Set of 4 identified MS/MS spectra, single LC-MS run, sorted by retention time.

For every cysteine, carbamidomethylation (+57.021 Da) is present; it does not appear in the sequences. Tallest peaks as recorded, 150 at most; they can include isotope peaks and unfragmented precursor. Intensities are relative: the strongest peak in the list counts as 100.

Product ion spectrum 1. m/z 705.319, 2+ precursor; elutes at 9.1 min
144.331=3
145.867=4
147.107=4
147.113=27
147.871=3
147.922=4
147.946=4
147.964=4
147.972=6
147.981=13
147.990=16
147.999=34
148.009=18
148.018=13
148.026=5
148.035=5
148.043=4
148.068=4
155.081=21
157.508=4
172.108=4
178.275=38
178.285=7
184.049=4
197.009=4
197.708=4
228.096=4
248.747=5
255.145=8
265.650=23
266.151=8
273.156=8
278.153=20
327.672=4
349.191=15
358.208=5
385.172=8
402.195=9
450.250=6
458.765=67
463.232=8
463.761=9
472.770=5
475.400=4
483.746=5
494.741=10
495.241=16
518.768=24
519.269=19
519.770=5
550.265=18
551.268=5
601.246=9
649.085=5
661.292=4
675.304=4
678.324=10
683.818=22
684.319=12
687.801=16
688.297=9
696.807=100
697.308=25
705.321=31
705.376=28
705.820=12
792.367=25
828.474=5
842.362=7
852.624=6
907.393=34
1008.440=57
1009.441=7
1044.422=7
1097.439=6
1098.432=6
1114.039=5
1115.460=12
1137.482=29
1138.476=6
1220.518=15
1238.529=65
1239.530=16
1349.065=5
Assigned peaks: 147.113: y1; 278.153: y2; 349.191: y3; 463.232: y4; 550.265: y5; 678.324: y6; 792.367: y7; 907.393: y8; 1008.440: y9; 1137.482: y10; 1238.529: y11; 172.108: b1; 273.156: b2; 402.195: b3; 661.292: y6-NH3; 1220.518: y11-H2O; 255.145: b2-H2O; 385.172: b3-NH3; 601.246: b5-NH3; 842.362: b7-H2O; 1044.422: b9-NH3; 1115.460: b10-NH3; 696.807: p-NH3²⁺; 705.321: p²⁺; 551.268: y5 iso1; 697.308: p-NH3²⁺ iso1; 705.820: p²⁺ iso1; 1009.441: y9 iso1; 1138.476: y10 iso1; 1239.530: y11 iso1
Proposed peptide: [+43.0058]-KTETDNQSNAMK (confidence 0.90)
Formula: C54H92N18O24S; Protein match: Terminal uridylyltransferase 4 (TUT4, Q5TAX3); Order not shown by the fragments: none

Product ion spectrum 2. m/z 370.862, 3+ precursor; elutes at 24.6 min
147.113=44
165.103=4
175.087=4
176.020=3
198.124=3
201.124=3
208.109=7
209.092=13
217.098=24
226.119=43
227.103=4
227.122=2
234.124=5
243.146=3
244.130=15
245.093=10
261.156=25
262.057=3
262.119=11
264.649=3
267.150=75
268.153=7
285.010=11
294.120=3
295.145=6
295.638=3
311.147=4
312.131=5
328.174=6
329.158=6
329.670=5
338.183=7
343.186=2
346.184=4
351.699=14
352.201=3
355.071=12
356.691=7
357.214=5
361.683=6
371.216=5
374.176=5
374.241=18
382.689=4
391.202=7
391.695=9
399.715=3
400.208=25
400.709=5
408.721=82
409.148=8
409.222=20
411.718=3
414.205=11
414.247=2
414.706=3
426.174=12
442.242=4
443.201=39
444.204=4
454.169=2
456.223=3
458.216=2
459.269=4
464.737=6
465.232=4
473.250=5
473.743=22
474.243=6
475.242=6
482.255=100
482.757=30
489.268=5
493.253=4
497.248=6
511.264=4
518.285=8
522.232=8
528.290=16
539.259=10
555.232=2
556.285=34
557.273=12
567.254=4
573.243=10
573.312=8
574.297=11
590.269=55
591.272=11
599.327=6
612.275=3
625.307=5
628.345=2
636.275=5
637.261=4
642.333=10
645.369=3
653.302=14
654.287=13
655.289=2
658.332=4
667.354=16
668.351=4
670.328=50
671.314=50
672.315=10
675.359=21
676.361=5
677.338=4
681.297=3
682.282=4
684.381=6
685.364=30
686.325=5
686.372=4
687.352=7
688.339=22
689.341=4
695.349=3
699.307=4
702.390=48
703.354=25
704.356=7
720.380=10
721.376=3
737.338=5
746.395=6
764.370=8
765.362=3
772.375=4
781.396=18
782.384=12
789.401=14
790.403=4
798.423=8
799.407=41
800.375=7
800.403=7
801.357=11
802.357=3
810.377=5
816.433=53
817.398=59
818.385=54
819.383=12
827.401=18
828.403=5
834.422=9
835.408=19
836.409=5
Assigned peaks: 147.113: y1; 261.156: y2; 374.241: y3; 489.268: y4; 645.369: y5; 702.390: y6; 351.699: y6²⁺; 816.433: y7; 408.721: y7²⁺; 482.255: y8²⁺; 295.145: b2; 737.338: b6; 243.146: y2-H2O; 244.130: y2-NH3; 357.214: y3-NH3; 628.345: y5-NH3; 684.381: y6-H2O; 685.364: y6-NH3; 343.186: y6-NH3²⁺; 798.423: y7-H2O; 799.407: y7-NH3; 399.715: y7-H2O²⁺; 400.208: y7-NH3²⁺; 473.250: y8-H2O²⁺; 473.743: y8-NH3²⁺; 267.150: a2; 328.174: internal NGR; 329.158: internal GRD; 442.242: internal GRDL; 443.201: internal NGRD; 475.242: internal FNGR; 268.153: a2 iso1; 352.201: y6²⁺ iso1; 400.709: y7-NH3²⁺ iso1; 409.222: y7²⁺ iso1; 444.204: internal NGRD iso1; 474.243: y8-NH3²⁺ iso1; 482.757: y8²⁺ iso1; 686.372: y6-NH3 iso1; 800.403: y7-NH3 iso1
Proposed peptide: FFNGRDLNK (confidence 0.99)
Formula: C50H75N15O14; Order not shown by the fragments: none

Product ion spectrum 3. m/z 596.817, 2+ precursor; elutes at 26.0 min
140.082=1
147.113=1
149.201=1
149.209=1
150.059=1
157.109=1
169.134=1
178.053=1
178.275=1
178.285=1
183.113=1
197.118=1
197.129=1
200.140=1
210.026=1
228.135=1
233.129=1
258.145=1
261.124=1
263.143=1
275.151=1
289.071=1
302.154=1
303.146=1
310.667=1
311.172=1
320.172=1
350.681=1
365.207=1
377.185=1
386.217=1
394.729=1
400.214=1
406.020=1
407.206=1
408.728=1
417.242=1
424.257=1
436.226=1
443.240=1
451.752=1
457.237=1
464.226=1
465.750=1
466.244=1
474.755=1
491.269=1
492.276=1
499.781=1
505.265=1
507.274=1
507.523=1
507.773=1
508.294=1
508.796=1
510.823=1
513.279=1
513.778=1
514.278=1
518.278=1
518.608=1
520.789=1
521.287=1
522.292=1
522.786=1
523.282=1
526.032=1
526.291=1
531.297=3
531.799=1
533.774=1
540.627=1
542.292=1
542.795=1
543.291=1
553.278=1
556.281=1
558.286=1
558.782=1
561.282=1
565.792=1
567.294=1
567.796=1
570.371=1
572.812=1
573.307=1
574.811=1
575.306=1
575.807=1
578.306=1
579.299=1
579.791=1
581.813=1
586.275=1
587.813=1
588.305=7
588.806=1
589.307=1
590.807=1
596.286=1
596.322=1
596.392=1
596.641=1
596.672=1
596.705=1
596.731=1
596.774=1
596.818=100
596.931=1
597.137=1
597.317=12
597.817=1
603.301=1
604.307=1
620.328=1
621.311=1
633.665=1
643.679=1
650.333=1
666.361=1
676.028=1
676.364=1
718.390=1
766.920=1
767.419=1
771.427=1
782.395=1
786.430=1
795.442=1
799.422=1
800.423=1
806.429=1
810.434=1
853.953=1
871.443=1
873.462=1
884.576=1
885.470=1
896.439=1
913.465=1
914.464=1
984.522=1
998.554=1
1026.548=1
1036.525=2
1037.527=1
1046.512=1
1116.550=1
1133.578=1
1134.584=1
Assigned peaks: 150.059: y1; 263.143: y2; 377.185: y3; 573.307: y5; 365.207: y6²⁺; 786.430: y7; 873.462: y8; 1036.525: y9; 320.172: b2; 407.206: b3; 464.226: b4; 620.328: b5; 310.667: b5²⁺; 408.728: b7²⁺; 465.750: b8²⁺; 522.292: b9²⁺; 556.281: y5-NH3; 303.146: b2-NH3; 603.301: b5-NH3; 302.154: b5-NH3²⁺; 350.681: b6-NH3²⁺; 799.422: b7-NH3; 400.214: b7-NH3²⁺; 913.465: b8-NH3; 457.237: b8-NH3²⁺; 1026.548: b9-NH3; 513.778: b9-NH3²⁺; 587.813: p-H2O²⁺; 588.305: p-NH3²⁺; 596.818: p²⁺; 169.134: internal PV-CO; 197.129: internal PV; 200.140: internal NL-CO; 228.135: internal NL; 311.172: internal PVN; 424.257: internal PVNL; 514.278: b9-NH3²⁺ iso1; 588.806: p-NH3²⁺ iso1; 589.307: p-NH3²⁺ iso2; 597.317: p²⁺ iso1; 597.817: p²⁺ iso2; 604.307: b5-NH3 iso1; 800.423: b7-NH3 iso1; 914.464: b8-NH3 iso1; 1037.527: y9 iso1
Proposed peptide: RYSGRPVNLM (confidence 0.99)
Formula: C51H85N17O14S; Order not shown by the fragments: P6-V7

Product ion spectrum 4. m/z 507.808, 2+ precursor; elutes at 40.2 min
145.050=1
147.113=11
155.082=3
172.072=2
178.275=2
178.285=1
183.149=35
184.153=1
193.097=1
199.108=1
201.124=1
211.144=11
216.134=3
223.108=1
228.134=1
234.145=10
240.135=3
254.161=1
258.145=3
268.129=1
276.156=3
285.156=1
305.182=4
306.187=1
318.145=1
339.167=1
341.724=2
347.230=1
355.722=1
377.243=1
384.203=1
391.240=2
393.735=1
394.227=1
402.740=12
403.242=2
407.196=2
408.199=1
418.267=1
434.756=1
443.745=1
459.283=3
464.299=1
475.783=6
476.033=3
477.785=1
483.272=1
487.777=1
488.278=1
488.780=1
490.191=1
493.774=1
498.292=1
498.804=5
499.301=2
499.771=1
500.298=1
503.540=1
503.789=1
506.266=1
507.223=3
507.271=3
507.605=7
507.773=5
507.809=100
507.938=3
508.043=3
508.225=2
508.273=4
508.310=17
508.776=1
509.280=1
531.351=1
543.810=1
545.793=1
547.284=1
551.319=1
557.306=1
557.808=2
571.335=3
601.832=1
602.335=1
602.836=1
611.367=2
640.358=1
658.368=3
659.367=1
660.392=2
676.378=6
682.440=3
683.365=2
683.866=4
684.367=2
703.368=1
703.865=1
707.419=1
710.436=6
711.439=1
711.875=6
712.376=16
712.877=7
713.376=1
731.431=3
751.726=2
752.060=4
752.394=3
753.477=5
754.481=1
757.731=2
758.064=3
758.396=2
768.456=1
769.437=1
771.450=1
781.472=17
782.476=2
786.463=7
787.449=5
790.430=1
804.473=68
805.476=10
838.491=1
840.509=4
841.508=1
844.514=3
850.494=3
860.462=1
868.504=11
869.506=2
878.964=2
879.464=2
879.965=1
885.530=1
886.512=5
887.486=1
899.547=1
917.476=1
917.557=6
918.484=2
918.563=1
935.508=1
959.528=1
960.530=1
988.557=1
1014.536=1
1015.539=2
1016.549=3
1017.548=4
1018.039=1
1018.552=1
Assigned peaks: 147.113: y1; 234.145: y2; 305.182: y3; 551.319: y5; 707.419: y6; 804.473: y7; 402.740: y7²⁺; 917.557: y8; 459.283: y8²⁺; 211.144: b2; 464.299: b4; 611.367: b5; 710.436: b6; 355.722: b6²⁺; 781.472: b7; 391.240: b7²⁺; 868.504: b8; 434.756: b8²⁺; 216.134: y2-H2O; 786.463: y7-H2O; 787.449: y7-NH3; 393.735: y7-H2O²⁺; 394.227: y7-NH3²⁺; 899.547: y8-H2O; 850.494: b8-H2O; 183.149: a2; 682.440: a6; 753.477: a7; 840.509: a8; 498.804: p-H2O²⁺; 507.809: p²⁺; 240.135: internal VAS-H2O; 254.161: internal PR; 258.145: internal VAS; 500.298: internal PRFV; 571.335: internal PRFVA; 658.368: internal PRFVAS; 184.153: a2 iso1; 306.187: y3 iso1; 403.242: y7²⁺ iso1; 499.301: p-H2O²⁺ iso1; 659.367: internal PRFVAS iso1; 711.439: b6 iso1; 754.481: a7 iso1; 782.476: b7 iso1; 805.476: y7 iso1; 841.508: a8 iso1; 869.506: b8 iso1; 918.563: y8 iso1
Proposed peptide: PLPRFVASK (confidence 0.99)
Formula: C48H79N13O11; Order not shown by the fragments: none

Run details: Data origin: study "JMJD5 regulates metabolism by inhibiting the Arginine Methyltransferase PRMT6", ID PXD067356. Species listed for the study: Homo sapiens and Mus musculus. Digestion was done with trypsin. Peptides were fragmented with HCD and the spectra were recorded on Orbitrap Fusion Lumos.